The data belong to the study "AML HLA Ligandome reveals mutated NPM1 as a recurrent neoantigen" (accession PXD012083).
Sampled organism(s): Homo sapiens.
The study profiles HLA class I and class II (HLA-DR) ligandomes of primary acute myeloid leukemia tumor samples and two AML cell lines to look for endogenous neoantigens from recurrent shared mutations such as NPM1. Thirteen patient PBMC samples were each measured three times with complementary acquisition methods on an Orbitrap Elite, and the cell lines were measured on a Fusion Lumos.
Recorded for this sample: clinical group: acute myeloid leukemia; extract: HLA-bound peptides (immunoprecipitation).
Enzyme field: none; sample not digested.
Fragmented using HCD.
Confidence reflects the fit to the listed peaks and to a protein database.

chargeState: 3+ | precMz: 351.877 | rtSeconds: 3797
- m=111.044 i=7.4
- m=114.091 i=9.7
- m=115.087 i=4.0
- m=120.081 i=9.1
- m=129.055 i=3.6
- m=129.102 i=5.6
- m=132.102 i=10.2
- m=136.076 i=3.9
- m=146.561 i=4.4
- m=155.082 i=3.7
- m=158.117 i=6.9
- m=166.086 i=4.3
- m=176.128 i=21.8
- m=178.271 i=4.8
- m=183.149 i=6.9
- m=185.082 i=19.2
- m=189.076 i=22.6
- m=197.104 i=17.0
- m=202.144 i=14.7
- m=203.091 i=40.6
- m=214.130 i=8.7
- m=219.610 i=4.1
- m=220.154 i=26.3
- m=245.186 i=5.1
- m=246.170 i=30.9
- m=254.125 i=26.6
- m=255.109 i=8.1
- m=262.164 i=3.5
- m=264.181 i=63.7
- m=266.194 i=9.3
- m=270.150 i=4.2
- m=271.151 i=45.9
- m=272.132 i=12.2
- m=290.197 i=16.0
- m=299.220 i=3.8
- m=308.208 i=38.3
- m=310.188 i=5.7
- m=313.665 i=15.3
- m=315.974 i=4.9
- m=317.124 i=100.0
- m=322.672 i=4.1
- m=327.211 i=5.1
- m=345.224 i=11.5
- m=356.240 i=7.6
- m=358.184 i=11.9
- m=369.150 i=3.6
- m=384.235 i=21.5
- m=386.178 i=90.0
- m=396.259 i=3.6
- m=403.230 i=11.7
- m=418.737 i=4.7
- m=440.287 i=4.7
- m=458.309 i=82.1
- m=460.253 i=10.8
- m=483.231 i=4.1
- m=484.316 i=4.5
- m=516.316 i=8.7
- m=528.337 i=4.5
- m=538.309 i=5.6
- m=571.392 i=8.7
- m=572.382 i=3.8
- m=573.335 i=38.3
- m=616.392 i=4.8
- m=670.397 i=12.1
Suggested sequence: NRLPGLRDL
Reliability: near certain
Modified residues: none
Molecular formula: C45H80N16O13
Bond coverage: 6 of 8
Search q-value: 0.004
From protein: Lysine-specific demethylase 2B (KDM2B, Q8NHM5)
Organism: Homo sapiens
Neutral mass: 1052.609 Da
Order not shown by the fragments: N1-R2, R7-D8
Explained peaks: 132.102 is y1, 403.230 is y3, 516.316 is y4, 573.335 is y5, 271.151 is b2, 384.235 is b3, 538.309 is b5, 114.091 is y1-H2O, 254.125 is b2-NH3, 356.240 is a3